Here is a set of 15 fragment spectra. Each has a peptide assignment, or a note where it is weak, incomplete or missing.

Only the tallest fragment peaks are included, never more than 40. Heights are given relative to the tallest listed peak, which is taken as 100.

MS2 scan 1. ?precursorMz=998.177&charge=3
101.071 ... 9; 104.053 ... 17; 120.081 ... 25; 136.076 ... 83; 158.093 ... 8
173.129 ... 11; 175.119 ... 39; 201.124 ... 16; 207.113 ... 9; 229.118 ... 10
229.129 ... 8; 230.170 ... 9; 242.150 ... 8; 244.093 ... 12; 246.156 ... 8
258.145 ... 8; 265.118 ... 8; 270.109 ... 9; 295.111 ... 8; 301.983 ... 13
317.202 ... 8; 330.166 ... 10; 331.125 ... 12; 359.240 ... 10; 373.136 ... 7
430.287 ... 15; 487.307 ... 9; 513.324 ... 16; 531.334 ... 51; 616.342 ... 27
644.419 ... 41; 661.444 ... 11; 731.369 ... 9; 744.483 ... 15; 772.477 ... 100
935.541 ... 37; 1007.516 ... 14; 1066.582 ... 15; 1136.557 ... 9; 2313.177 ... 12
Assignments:
y1	175.119
y2	246.156
y3	359.240
y5	616.342
y6	731.369
y8	1007.516
y9	1136.557
b1	317.202
b2	430.287
b3	531.334
b4	644.419
b5	772.477
b6	935.541
b7	1066.582
y1-NH3	158.093
y2-NH3	229.129
b3-H2O	513.324
a5	744.483
int. VT-CO	173.129
int. VT	201.124
int. VE	229.118
int. LQ	242.150
int. DQ	244.093
int. GVT	258.145
int. YM	295.111
int. TVE	330.166
int. DQE	373.136
immonium Q	101.071
immonium M	104.053
immonium F	120.081
immonium Y	136.076
cleaved tag	230.170
Best candidate: [TMT6plex]-SLTLQYMAESFGVTVEYIDQELAR - 0.99
Share of listed intensity explained: 89%
Protein's organism: Drosophila melanogaster

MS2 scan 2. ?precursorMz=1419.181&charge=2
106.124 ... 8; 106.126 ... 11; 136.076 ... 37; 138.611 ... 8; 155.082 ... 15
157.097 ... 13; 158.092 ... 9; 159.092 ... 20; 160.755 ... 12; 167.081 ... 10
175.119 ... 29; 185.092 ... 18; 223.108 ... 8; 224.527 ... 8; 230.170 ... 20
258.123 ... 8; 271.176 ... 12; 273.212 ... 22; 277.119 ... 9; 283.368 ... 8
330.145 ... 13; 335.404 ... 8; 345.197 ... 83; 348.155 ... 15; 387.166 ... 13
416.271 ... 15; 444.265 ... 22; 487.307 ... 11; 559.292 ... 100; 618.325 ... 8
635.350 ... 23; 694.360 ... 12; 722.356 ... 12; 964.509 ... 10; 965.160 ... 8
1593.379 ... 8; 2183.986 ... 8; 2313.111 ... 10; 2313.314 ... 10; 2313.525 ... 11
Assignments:
y1	175.119
y5	635.350
y8	964.509
b1	345.197
b2	444.265
b3	559.292
b4	722.356
y1-NH3	158.092
y2-NH3	271.176
y5-NH3	618.325
a2	416.271
a4	694.360
int. PG	155.082
int. PS-CO	157.097
int. PS-H2O	167.081
int. PS	185.092
int. AW	258.123
int. PSY-H2O	330.145
int. PSY	348.155
immonium Y	136.076
immonium W	159.092
cleaved tag	230.170
Best candidate: [TMT6plex]-DVDYPGYSAWLDFDVTEPSYLR - 0.90
Share of listed intensity explained: 73%

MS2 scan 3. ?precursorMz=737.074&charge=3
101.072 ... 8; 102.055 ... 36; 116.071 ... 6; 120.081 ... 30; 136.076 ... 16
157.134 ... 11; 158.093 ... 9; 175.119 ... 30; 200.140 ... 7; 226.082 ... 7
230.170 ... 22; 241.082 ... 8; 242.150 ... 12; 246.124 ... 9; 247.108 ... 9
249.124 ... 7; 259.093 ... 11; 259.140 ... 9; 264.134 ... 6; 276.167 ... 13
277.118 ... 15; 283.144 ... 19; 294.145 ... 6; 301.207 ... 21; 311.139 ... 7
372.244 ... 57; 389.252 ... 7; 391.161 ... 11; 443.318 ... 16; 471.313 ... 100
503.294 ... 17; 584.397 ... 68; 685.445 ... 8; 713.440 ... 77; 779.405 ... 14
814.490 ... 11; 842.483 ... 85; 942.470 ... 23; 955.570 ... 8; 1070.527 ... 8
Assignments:
y1	175.119
y2	276.167
y3	389.252
y4	503.294
y6	779.405
y7	942.470
y8	1070.527
b1	301.207
b2	372.244
b3	471.313
b4	584.397
b5	713.440
b6	842.483
b7	955.570
y1-NH3	158.093
y2-NH3	259.140
a3	443.318
a5	685.445
a6	814.490
int. EE-H2O	241.082
int. LQ	242.150
int. FE-CO	249.124
int. EE	259.093
int. FE	277.118
int. YF-CO	283.144
int. YF	311.139
int. FEN	391.161
immonium Q	101.072
immonium E	102.055
immonium F	120.081
immonium Y	136.076
cleaved tag	230.170
Best candidate: [TMT6plex]-AAVIEELALQYFENLTR - 0.99
Share of listed intensity explained: 93%
Protein's organism: Drosophila melanogaster

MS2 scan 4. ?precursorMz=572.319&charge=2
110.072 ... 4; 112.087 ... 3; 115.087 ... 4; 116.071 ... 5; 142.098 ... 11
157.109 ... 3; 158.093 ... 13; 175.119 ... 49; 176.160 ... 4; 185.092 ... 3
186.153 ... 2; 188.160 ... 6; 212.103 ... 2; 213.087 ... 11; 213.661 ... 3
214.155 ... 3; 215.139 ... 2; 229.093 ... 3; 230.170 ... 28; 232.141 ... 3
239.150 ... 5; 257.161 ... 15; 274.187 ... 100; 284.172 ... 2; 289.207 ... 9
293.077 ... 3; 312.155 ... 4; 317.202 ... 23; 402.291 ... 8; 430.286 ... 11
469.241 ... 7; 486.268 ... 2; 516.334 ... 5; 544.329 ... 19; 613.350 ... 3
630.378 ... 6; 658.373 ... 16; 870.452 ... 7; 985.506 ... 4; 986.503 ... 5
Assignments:
y1	175.119
y2	274.187
y4	486.268
b1	317.202
b2	430.286
b3	544.329
b4	658.373
b6	870.452
y1-H2O	157.109
y1-NH3	158.093
y2-NH3	257.161
y4-NH3	469.241
a1	289.207
a2	402.291
a3	516.334
a4	630.378
int. PD-CO	185.092
int. NP	212.103
int. PD	213.087
int. NN	229.093
int. PDV	312.155
immonium R-NH3	112.087
cleaved tag	230.170
Best candidate: [TMT6plex]-SINNPDVR - 0.99
Share of listed intensity explained: 83%

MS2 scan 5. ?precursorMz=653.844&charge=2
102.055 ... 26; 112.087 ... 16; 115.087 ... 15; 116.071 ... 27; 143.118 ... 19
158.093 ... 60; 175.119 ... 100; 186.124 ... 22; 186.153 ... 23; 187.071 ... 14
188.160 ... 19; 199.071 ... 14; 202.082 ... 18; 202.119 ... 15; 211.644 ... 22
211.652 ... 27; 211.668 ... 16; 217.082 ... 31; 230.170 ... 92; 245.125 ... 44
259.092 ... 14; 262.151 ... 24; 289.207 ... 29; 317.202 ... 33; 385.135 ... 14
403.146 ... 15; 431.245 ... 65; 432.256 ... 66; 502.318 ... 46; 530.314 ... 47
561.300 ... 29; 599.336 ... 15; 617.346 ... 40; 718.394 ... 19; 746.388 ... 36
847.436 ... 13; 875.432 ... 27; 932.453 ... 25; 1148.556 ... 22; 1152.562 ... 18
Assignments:
y1	175.119
y2	262.151
y4	432.256
y5	561.300
b1	317.202
b2	431.245
b3	530.314
b4	617.346
b5	746.388
b6	875.432
b7	932.453
y1-NH3	158.093
y2-NH3	245.125
b4-H2O	599.336
a1	289.207
a3	502.318
a5	718.394
a6	847.436
int. EG	187.071
int. SE-H2O	199.071
int. SE	217.082
int. EE	259.092
int. SEEG	403.146
immonium E	102.055
immonium R-NH3	112.087
cleaved tag	230.170
Best candidate: [TMT6plex]-SNVSEEGISR - 0.99
Share of listed intensity explained: 77%

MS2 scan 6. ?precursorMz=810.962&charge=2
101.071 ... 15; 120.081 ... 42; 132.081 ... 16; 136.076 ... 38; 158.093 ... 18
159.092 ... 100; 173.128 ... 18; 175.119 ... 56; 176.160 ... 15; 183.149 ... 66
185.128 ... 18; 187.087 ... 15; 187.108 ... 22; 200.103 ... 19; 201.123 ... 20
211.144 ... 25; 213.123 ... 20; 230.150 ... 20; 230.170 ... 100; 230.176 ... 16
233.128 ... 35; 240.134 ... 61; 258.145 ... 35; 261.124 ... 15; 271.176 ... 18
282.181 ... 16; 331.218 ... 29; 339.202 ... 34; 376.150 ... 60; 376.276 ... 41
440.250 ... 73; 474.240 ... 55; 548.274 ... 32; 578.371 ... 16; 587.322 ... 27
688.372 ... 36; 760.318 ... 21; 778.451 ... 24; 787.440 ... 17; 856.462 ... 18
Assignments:
y1	175.119
b2	474.240
b3	587.322
b4	688.372
b5	787.440
y1-NH3	158.093
y2-NH3	271.176
b6-H2O	856.462
a1	331.218
int. VSA-H2O	240.134
int. VSA	258.145
immonium Q	101.071
immonium F	120.081
cleaved tag	230.170
Best candidate: [TMT6plex]-EDLTVSAQLFLR - 0.90
Share of listed intensity explained: 40%
Protein's organism: Drosophila melanogaster

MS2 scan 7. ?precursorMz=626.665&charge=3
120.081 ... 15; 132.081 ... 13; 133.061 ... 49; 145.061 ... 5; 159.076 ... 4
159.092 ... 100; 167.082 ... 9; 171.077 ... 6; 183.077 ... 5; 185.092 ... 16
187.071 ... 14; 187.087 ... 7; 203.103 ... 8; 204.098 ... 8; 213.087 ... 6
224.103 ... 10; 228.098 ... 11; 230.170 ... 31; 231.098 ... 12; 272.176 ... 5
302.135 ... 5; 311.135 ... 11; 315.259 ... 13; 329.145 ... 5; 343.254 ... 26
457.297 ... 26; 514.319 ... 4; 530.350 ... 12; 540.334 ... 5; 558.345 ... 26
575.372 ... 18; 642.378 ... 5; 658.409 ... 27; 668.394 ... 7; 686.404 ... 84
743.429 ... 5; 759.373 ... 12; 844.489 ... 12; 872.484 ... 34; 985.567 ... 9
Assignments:
b1	343.254
b5	759.373
a1	315.259
immonium F	120.081
cleaved tag	230.170
Best candidate: [TMT6plex]-IEDGDAFTVLDVAQR - 0.60

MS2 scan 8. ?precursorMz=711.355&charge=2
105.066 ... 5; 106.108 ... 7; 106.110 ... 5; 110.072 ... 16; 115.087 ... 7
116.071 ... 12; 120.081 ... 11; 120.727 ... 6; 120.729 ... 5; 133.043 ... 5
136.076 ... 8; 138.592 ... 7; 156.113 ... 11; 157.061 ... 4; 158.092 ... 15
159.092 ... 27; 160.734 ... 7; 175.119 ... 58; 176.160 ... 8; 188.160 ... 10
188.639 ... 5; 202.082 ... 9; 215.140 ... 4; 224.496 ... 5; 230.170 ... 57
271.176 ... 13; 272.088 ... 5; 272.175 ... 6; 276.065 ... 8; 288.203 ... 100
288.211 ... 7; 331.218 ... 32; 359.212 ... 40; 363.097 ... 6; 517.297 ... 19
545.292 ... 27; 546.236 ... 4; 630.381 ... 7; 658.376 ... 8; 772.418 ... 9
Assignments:
y1	175.119
y2	288.203
b1	359.212
b2	545.292
b3	658.376
b4	772.418
y1-NH3	158.092
y2-NH3	271.176
y4-NH3	546.236
a1	331.218
a2	517.297
a3	630.381
int. NS	202.082
int. C[Carbamidomethyl]D	276.065
int. SC[Carbamidomethyl]D	363.097
immonium C(cam)	133.043
immonium W	159.092
cleaved tag	230.170
Best candidate: [TMT6plex]-EWLNSC[Carbamidomethyl]DIR - 0.99
Share of listed intensity explained: 74%
Protein's organism: Drosophila melanogaster

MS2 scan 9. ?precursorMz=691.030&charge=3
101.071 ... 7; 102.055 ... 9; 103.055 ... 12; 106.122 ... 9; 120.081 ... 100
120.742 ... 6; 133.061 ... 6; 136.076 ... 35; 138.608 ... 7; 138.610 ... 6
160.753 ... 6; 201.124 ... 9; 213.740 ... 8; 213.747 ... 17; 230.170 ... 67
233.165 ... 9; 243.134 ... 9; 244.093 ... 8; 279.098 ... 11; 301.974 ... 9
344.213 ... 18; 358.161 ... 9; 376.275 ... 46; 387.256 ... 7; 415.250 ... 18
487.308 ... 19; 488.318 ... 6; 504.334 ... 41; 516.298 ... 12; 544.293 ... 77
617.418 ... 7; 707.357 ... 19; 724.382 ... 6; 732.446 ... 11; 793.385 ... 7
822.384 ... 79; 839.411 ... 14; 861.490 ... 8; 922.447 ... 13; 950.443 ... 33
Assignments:
y1	376.275
y2	504.334
y3	617.418
y4	732.446
y5	861.490
b1	344.213
b2	415.250
b3	544.293
b4	707.357
b5	822.384
b6	950.443
y2-NH3	487.308
a2	387.256
a3	516.298
a6	922.447
int. LE	243.134
int. DQ	244.093
int. YD	279.098
int. LED	358.161
immonium Q	101.071
immonium E	102.055
immonium F	120.081
immonium Y	136.076
cleaved tag	230.170
Best candidate: [TMT6plex]-NAEYDQFLEDIQK[TMT6plex] - 0.99
Share of listed intensity explained: 83%
Protein's organism: Drosophila melanogaster

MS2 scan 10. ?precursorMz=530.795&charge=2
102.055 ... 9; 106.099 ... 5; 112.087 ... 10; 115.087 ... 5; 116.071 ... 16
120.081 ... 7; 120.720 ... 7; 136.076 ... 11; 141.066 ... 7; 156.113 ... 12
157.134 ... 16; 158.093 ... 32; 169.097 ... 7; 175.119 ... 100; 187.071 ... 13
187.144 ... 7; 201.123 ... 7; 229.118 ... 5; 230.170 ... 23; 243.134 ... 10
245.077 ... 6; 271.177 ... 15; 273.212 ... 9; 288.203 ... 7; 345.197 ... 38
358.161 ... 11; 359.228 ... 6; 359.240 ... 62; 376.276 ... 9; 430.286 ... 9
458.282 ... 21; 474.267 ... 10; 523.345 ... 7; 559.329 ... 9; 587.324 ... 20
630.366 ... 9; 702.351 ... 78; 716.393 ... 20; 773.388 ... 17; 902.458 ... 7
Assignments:
y1	175.119
y2	288.203
y3	359.240
y4	474.267
y6	716.393
b1	345.197
b2	458.282
b3	587.324
b4	702.351
b5	773.388
y1-NH3	158.093
y2-NH3	271.177
a2	430.286
a3	559.329
int. DA	187.071
int. LE	243.134
int. ED	245.077
int. LED	358.161
immonium E	102.055
immonium R-NH3	112.087
cleaved tag	230.170
Best candidate: [TMT6plex]-DLEDALR - 0.99
Share of listed intensity explained: 77%
Protein's organism: Drosophila melanogaster

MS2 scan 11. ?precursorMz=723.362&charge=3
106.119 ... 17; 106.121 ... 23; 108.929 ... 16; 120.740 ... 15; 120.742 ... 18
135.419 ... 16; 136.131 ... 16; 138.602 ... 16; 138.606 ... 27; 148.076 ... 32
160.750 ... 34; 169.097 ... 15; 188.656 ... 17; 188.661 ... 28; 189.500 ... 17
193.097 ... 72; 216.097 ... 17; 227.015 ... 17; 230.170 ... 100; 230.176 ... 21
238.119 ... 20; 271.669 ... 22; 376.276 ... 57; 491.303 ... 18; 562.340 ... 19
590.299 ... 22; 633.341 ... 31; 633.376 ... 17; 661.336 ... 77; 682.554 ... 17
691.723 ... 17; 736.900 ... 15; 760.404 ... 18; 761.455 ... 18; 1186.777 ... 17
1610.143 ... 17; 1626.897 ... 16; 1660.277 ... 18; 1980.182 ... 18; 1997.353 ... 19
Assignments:
y1	376.276
y2	491.303
y3	562.340
y4	633.376
b4	590.299
b5	661.336
b6	760.404
a5	633.341
cleaved tag	230.170
Best candidate: [TMT6plex]-GDSTAVSNTESDAAAADK[TMT6plex] - 0.90
Share of listed intensity explained: 36%
Protein's organism: Drosophila melanogaster

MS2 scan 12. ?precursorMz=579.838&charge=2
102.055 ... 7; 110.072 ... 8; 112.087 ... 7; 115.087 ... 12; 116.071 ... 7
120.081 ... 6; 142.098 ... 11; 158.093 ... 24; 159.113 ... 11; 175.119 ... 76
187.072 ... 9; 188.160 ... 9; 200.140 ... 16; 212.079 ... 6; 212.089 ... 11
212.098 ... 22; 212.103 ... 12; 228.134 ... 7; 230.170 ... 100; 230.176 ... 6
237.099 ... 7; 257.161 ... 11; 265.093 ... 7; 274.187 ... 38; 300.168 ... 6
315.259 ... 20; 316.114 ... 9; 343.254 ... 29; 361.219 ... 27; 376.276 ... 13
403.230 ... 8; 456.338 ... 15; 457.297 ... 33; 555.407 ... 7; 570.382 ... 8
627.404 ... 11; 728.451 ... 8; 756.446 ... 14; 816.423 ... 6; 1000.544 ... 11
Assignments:
y1	175.119
y2	274.187
y3	403.230
y7	816.423
b1	343.254
b2	457.297
b3	570.382
b4	627.404
b5	756.446
y1-NH3	158.093
y2-NH3	257.161
a1	315.259
a5	728.451
int. GE	187.072
int. NI-CO	200.140
int. NI	228.134
int. GEE	316.114
immonium E	102.055
immonium R-NH3	112.087
cleaved tag	230.170
Best candidate: [TMT6plex]-LNIGEEVR - 0.99
Share of listed intensity explained: 67%
Protein's organism: Drosophila melanogaster

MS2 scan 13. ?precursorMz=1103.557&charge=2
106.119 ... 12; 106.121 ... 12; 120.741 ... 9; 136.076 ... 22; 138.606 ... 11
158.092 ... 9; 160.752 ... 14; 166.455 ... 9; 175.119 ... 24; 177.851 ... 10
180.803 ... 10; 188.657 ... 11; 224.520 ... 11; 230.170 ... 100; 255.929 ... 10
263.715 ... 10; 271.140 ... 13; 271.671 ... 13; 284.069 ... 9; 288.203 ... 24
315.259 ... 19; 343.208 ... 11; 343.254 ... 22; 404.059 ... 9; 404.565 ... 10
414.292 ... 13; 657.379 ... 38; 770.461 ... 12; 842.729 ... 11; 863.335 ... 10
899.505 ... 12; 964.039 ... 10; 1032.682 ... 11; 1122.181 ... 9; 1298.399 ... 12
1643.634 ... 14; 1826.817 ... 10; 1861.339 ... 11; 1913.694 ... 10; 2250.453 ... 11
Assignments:
y1	175.119
y2	288.203
b1	343.254
b2	414.292
b4	657.379
b5	770.461
b6	899.505
y1-NH3	158.092
a1	315.259
int. GVN	271.140
immonium Y	136.076
cleaved tag	230.170
Best candidate: [TMT6plex]-IAQDLEM[Oxidation]YGVNYFEIR - 0.90
Share of listed intensity explained: 51%

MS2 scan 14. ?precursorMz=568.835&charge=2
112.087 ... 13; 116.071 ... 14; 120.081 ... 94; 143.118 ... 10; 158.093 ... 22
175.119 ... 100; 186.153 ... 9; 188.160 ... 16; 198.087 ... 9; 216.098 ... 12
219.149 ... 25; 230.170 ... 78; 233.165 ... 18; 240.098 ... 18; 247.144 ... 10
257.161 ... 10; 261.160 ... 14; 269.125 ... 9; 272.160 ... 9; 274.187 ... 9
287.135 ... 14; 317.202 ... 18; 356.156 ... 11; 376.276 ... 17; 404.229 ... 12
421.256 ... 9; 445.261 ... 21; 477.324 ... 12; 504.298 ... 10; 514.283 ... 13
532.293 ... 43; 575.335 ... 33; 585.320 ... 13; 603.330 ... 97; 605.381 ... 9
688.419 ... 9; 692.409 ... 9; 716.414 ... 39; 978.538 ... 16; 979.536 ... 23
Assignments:
y1	175.119
y2	274.187
y3	421.256
y5	605.381
y6	692.409
b1	317.202
b2	445.261
b3	532.293
b4	603.330
b5	716.414
y1-NH3	158.093
y2-NH3	257.161
y3-NH3	404.229
b3-H2O	514.283
b4-H2O	585.320
a3	504.298
a4	575.335
a5	688.419
int. QS-H2O	198.087
int. QS	216.098
int. FV-CO	219.149
int. IF-CO	233.165
int. FV	247.144
int. IF	261.160
int. QSA-H2O	269.125
int. SAI	272.160
int. QSA	287.135
immonium R-NH3	112.087
immonium F	120.081
cleaved tag	230.170
Best candidate: [TMT6plex]-SQSAIFVR - 0.99
Share of listed intensity explained: 84%
Protein's organism: Drosophila melanogaster

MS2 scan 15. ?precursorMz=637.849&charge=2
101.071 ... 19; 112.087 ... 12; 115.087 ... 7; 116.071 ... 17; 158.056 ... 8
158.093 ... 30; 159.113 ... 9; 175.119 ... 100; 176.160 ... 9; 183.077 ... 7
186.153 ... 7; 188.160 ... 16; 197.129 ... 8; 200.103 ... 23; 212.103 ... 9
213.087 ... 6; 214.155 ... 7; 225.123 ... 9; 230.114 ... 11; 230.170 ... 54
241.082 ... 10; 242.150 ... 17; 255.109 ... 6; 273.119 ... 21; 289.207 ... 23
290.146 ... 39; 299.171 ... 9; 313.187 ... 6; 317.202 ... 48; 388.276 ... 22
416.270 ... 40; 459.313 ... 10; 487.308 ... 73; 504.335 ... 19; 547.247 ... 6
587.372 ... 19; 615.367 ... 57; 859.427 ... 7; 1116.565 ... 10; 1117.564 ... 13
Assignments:
y1	175.119
y2	290.146
y4	547.247
y7	859.427
b1	317.202
b2	416.270
b3	487.308
b4	615.367
y1-NH3	158.093
y2-NH3	273.119
a1	289.207
a2	388.276
a3	459.313
a4	587.372
int. AQ	200.103
int. QL-CO	214.155
int. QL	242.150
int. VAQ	299.171
int. AQL	313.187
immonium Q	101.071
immonium R-NH3	112.087
cleaved tag	230.170
Best candidate: [TMT6plex]-SVAQLQEDR - 0.99
Share of listed intensity explained: 78%
Protein's organism: Drosophila melanogaster

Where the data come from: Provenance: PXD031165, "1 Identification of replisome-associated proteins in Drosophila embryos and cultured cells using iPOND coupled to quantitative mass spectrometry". Material from Drosophila melanogaster was analysed. Experimental condition: material: whole embryos; time: 3-5 h after egg laying (post-MZT); extract: iPOND streptavidin pull-down of EdU-labelled nascent chromatin; multiplexed conditions: EdU pulse and thymidine chase replicates. Enzyme: trypsin. The fragments were produced by HCD.